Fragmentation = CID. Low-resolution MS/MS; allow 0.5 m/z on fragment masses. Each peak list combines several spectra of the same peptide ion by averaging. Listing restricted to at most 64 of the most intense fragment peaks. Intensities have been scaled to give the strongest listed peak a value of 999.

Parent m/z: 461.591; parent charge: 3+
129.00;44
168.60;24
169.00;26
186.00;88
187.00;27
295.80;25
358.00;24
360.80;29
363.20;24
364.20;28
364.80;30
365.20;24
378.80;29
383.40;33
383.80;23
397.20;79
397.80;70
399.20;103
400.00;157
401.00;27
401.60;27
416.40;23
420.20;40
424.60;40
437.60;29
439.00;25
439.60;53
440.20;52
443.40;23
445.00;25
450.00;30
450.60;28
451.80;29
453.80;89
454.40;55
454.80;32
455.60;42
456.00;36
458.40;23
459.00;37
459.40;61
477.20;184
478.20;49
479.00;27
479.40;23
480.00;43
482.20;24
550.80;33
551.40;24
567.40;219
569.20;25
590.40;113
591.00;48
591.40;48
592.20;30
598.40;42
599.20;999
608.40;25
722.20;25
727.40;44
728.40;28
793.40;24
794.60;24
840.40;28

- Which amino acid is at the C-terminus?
  It is arginine (R).

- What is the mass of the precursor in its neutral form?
  M = (m/z − 1.00728) × 3 = 1381.751 Da.

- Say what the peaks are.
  {"363.20": "y3 +TSR", "420.20": "y4 +G", "477.20": "y5 +G", "590.40": "y6 +L", "727.40": "y7 +H", "364.20": "y7(2+)", "840.40": "y8 +I", "550.80": "y10(2+) +M(ox)I", "599.20": "y11(2+) +P", "400.00": "y11(3+)", "186.00": "b2 +GK", "793.40": "b7", "453.80": "b8(2+) +L", "478.20": "y5+i"}

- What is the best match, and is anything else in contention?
  GKPM(ox)IIHLGGTSR [99%]

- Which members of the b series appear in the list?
  b2, b7 and b8.

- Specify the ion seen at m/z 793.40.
  m/z 793.40 represents b7, namely the first 7 residues (GKPMIIH), charge 1+.

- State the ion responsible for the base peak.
  m/z 599.20 is assigned as y11(2+), that is, the last 11 residues (PMIIHLGGTSR), charge 2+.